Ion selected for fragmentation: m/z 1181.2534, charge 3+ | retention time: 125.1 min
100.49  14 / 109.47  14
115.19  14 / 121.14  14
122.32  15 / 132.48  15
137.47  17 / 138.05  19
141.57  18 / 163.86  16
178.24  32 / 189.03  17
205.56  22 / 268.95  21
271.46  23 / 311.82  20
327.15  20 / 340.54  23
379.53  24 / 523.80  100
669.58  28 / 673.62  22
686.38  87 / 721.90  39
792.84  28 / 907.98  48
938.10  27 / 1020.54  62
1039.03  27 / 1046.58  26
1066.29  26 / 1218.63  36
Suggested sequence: [TMT6plex]-SAADK[TMT6plex]DPIDALSGDFDSC[Carbamidomethyl]PTPTETSEK[TMT6plex] (90%)
Modified residues: a TMT 6/10/11-plex tag on the N-terminus, a TMT 6/10/11-plex tag on K5, carbamidomethylation on C18 and a TMT 6/10/11-plex tag on K27
Chemical formula: C142[13C]12H244N33[15N]3O56S
Calculated mass: 3540.7386 Da
Share of listed intensity explained: 46%
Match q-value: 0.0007
Source protein: Calpastatin (CAST, A0ABI7WUM1)
Protein positions: 729-755
Neutral mass: 3540.738 Da
Residues the ladder does not order: S1-D6, P7-D9, L11-D14, F15-D16, S17-C18, P19-T20, P21-K27
Peak assignments: 523.80 [b6++], 686.38 [b9++], 1020.54 [y7], 907.98 [b14++], 721.90 [b10++], 1218.63 [y9], 1039.03 [b16++], 1046.58 [b6]

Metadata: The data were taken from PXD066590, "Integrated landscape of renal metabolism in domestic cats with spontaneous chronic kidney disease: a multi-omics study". This sample is of Felis catus origin. Experimental condition: material: kidney cortex. Digestion was done with trypsin. The mass spectrometer used for acquisition was Orbitrap Fusion Lumos.